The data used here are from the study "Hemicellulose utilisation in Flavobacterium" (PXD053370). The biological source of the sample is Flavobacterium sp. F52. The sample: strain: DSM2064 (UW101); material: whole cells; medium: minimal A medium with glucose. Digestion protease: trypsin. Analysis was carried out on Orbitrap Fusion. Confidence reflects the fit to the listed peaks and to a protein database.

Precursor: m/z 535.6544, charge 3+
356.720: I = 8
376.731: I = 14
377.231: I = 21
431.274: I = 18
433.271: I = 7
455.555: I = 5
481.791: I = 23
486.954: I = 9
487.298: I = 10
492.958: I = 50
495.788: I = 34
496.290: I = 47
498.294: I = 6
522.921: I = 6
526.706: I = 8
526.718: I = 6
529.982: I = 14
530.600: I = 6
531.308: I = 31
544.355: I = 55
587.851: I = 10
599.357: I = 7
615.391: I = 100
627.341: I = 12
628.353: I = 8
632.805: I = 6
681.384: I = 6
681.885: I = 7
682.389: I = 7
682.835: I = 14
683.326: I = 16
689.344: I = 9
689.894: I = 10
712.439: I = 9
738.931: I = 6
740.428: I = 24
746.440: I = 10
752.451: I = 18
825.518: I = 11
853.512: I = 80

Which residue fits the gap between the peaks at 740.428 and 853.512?
They sit 113.084 apart, and that matches leucine or isoleucine (L/I) (residue mass 113.084).

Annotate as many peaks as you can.
431.274: y4, 544.355: y5 +L, 615.391: y6 +A, 752.451: y7 +H, 376.731: y7++, 433.271: y8++ +L, 689.894: y12++, 746.440: y13++ +I, 627.341: b5, 740.428: b6 +I, 853.512: b7 +L, 495.788: b8++ +H, 531.308: b9++ +A, 587.851: b10++ +L, 681.384: y12-NH3++, 825.518: a7, 529.982: precursor-NH3+++, 681.885: y12-NH3++ 13C, 682.389: y12-NH3++ 13C2

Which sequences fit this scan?
1) LIDREILHALAGRK | confident, 99%

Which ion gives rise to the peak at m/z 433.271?
The signal at m/z 433.271 corresponds to y8++, namely the last 8 residues (LHALAGRK), charge 2+.

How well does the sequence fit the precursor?
That is an error of -6.7 ppm, since the calculated m/z is 535.6580.